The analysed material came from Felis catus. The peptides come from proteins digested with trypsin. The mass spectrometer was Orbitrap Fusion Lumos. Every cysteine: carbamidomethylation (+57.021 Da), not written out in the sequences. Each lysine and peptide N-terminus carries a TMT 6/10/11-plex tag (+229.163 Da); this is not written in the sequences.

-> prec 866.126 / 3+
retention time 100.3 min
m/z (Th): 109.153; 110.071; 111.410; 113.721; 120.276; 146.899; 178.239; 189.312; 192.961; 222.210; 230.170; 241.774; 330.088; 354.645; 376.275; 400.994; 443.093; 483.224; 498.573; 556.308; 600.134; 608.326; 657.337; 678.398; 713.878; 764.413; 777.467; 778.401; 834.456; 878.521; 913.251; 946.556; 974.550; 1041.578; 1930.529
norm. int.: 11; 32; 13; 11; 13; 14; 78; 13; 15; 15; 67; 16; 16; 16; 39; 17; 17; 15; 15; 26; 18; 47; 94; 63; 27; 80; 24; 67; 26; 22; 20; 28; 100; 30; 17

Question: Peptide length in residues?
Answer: Length: 20 residues.

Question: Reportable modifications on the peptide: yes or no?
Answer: Negative.

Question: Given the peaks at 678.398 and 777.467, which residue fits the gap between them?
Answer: The gap equals 99.069 and corresponds to valine (V), which has a residue mass of 99.068.

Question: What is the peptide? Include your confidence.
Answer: GAYSVGPLHSDLEYTVSSQK, 0.99

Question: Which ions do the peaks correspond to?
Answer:
* 974.55 = b8
* 657.34 = b11++
* 764.41 = b6
* 778.40 = b13++
* 230.17 = whole tag
* 678.40 = y4
* 608.33 = b4
* 376.28 = y1
* 110.07 = imm(H)
* 1041.58 = y7
* 946.56 = a8
* 713.88 = b12++
* 556.31 = b9++
* 777.47 = y5
* 878.52 = y6